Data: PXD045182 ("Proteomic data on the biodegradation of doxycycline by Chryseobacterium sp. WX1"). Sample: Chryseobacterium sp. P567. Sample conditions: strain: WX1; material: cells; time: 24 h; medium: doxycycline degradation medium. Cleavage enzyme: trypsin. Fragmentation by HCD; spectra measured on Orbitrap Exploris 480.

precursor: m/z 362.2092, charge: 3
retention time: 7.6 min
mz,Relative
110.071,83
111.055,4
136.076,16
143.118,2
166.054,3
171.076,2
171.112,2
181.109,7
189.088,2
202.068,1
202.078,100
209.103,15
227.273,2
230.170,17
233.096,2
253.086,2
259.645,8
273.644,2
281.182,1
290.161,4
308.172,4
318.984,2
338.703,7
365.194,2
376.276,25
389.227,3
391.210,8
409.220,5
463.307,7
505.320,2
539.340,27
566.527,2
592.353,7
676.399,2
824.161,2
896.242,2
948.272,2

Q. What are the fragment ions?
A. y1 +K(+229.16) = 376.276, y2 +Y = 539.340, y3 +H = 676.399, y3^2 = 338.703, y4^2 +T = 389.227, b2 +HA = 209.103, b3 +V = 308.172, b4 +T = 409.220, b5^2 +H = 273.644, b3-H2O = 290.161, b4-H2O = 391.210, a2 = 181.109, int. AV-CO = 143.118, int. AV = 171.112, imm. H = 110.071, imm. Y = 136.076, tag ion = 230.170

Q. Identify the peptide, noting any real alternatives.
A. HAVTHYK(+229.16), 98%